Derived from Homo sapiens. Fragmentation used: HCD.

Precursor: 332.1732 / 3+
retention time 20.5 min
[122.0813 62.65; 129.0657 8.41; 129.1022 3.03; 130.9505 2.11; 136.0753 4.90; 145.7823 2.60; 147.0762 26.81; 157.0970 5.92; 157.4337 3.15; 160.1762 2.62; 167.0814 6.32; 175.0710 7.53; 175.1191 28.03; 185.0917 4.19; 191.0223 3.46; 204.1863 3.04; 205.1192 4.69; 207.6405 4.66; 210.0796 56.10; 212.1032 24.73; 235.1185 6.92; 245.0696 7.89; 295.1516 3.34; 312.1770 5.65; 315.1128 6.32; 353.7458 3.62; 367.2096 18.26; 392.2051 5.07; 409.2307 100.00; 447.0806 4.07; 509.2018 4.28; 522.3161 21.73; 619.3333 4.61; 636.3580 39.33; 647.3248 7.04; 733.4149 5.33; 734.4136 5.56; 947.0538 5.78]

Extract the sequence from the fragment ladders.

The precursor is at m/z 332.1732, its charge is 3+, and its neutral mass is 993.498 Da.

y-ion series, C-terminus onward, starting at 19.018 (water plus a proton):
y1 175.1191: +156.1013 = R
y2 312.1770: +137.0579 = H
y3 409.2307: +97.0537 = P
y4 522.3161: +113.0854 = L/I
y5 636.3580: +114.0419 = N
y6 733.4149: +97.0569 = P
Subtract the last y ion from the whole peptide (MH+): 261.09 = a gap, perhaps C(+57.02) + T, or M(+15.99) + N

Reading, N- to C-terminus: (261.09 Da)PNLPHR (unresolved stretches are given as masses). Read L as L or I.

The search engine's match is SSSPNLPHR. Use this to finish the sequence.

- SSS: calculated 261.096, observed 261.09
Calculated mass 993.499 Da; observed 993.498 Da.

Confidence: 99%
Explained peaks: a2 at 147.0762, internal SP-CO at 157.0970, internal SP-H2O at 167.0814, b2 at 175.0710, y1 at 175.1191, internal SP at 185.0917, y3++ at 205.1192, internal PN at 212.1032, internal PH at 235.1185, y2-NH3 at 295.1516, y2 at 312.1770, y6++ at 367.2096, y3-NH3 at 392.2051, y3 at 409.2307, y4 at 522.3161, y5-NH3 at 619.3333, y5 at 636.3580, y6 at 733.4149